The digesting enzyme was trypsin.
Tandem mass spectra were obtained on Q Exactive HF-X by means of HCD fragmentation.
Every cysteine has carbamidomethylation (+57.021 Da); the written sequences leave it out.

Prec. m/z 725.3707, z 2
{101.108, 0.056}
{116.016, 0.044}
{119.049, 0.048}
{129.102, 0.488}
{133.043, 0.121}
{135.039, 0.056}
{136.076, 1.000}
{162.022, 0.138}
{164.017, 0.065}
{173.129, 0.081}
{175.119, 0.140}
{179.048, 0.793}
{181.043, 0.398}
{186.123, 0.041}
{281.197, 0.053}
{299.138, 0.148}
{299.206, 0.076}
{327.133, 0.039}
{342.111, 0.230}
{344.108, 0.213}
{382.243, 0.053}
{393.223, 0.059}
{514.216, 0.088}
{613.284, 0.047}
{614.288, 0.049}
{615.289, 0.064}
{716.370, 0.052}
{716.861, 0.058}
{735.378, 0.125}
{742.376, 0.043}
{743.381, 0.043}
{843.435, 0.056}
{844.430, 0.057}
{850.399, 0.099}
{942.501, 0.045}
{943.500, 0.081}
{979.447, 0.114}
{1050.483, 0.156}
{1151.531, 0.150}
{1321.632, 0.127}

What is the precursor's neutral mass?
From (m/z − 1.00728) × 2 we get 1448.727 Da.

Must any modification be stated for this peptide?
No modification to report.

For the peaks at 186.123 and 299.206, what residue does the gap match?
Taking the difference yields 113.083, in agreement with leucine or isoleucine (L/I), residue mass 113.084.

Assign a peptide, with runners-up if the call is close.
KGLTAEDVNEAFR
Reliability: 0.99

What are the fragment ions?
m/z 175.119: y1
m/z 393.223: y3
m/z 735.378: y6
m/z 850.399: y7
m/z 979.447: y8
m/z 1050.483: y9
m/z 1151.531: y10
m/z 1321.632: y12
m/z 186.123: b2
m/z 299.206: b3
m/z 281.197: b3-H2O
m/z 382.243: b4-H2O
m/z 101.108: a1
m/z 716.370: precursor-H2O²⁺
m/z 716.861: precursor-NH3²⁺

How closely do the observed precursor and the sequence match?
Theory gives m/z 725.3703; the error is then +0.6 ppm.

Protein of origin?
Glyceraldehyde-3-phosphate dehydrogenase GAPB, chloroplastic (GAPB, P25857), residues 334 to 346 (other genes whose proteins hold it: 2).

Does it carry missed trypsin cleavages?
1 missed: after K1.